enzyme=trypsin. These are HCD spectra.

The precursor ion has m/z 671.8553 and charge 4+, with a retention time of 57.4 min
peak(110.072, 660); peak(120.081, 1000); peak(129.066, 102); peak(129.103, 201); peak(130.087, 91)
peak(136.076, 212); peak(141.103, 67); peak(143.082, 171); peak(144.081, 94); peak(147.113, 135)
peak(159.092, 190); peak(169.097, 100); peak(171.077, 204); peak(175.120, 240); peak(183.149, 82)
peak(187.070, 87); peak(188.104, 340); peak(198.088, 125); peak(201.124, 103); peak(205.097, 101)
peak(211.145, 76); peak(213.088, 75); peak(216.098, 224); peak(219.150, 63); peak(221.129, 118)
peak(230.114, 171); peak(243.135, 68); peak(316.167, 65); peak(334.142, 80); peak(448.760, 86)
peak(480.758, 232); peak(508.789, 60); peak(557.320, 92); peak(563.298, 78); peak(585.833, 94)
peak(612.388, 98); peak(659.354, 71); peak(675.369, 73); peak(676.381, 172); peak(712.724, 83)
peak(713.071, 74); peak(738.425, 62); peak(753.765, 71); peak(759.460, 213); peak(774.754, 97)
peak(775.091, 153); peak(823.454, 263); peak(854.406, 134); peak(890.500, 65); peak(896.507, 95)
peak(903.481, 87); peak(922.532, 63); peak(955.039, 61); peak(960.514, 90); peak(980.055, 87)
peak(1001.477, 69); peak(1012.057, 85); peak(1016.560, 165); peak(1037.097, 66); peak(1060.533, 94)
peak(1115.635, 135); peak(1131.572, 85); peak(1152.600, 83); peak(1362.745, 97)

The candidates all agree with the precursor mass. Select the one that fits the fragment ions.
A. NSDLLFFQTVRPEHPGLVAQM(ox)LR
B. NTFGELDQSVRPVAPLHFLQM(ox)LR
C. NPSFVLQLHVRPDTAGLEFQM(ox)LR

Best fit: B
Series b and y, matched ions: 2 for A, 12 for B and 2 for C.

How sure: high
Marked peaks: 110.072 (H immonium); 120.081 (F immonium); 141.103 (int. AP-CO); 169.097 (int. AP); 175.120 (y1); 183.149 (int. PL-CO); 187.070 (int. GE); 188.104 (a2); 198.088 (b2-H2O); 205.097 (int. FG); 211.145 (int. PL); 216.098 (b2); 243.135 (int. EL); 334.142 (int. FGE); 448.760 (y7-CH4SO²⁺); 480.758 (y7²⁺); 563.298 (y4); 585.833 (y9²⁺); 612.388 (y5-CH4SO); 659.354 (y5-NH3); 676.381 (y5); 712.724 (y18³⁺); 774.754 (y20³⁺); 775.091 (y20³⁺ M+1); 823.454 (y6); 890.500 (y15²⁺); 896.507 (y7-CH4SO); 960.514 (y7); 980.055 (y17-CH4SO²⁺); 1012.057 (y17²⁺)